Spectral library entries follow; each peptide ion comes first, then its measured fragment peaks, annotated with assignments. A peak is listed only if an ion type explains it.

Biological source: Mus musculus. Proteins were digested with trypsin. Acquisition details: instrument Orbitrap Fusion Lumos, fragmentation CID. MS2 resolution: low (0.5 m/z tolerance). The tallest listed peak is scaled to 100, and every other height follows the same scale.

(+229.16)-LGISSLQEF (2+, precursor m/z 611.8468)
[
Masse 277.0, Int. 25 y2-18
Masse 295.0, Int. 18 y2
Masse 405.1, Int. 10 y3-18
Masse 423.2, Int. 17 y3
Masse 513.2, Int. 40 b3
Masse 687.4, Int. 19 b5
Masse 710.3, Int. 13 y6
Masse 800.6, Int. 100 b6
Masse 928.4, Int. 90 b7
Masse 1057.3, Int. 20 b8
]
Match confidence: confident